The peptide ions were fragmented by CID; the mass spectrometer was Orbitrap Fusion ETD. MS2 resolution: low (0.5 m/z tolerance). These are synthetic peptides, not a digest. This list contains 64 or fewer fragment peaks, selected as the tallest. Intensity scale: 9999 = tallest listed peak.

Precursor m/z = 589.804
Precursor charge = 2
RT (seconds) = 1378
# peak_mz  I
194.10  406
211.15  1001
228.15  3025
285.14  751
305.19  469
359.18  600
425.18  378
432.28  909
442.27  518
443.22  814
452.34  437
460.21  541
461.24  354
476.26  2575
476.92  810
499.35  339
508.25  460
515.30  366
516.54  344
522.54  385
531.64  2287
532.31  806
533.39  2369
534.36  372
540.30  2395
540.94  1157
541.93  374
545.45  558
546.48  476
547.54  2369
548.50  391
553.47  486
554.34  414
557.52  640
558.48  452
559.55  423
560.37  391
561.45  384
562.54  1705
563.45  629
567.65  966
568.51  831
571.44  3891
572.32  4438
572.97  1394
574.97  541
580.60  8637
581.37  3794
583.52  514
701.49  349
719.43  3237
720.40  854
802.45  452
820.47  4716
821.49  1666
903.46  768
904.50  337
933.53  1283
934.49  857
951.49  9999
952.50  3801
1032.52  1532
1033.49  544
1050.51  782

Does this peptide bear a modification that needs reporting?
Modifications to report: none.

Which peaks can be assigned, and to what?
y3 +REK 432.28 | y4 +T 533.39 | y5 +W 719.43 | y6 +T 820.47 | y7 +M 951.49 | y7^2 476.26 | y8^2 +Q 540.30 | b2 +VQ 228.15 | b3 +M 359.18 | b4 +T 460.21 | b7 +WTR 903.46 | b8 +E 1032.52 | y4-H2O 515.30 | y5-H2O 701.49 | y6-H2O 802.45 | y7-H2O 933.53 | b2-NH3 211.15 | b4-H2O 442.27 | b4-NH3 443.22 | p-H2O^2 580.60 | y4 13C 534.36 | y5 13C 720.40 | y6 13C 821.49 | b7 13C 904.50 | y7 13C 952.50 | b8 13C 1033.49

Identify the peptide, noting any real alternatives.
- VQMTWTREK	high, 99%

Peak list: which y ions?
y3, y4, y5, y6, y7 and y8.

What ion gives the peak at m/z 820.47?
At m/z 820.47: y6, corresponding to the last 6 residues (TWTREK), charge 1+.

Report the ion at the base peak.
The ion observed at m/z 951.49 is y7. It represents the last 7 residues (MTWTREK), charge 1+.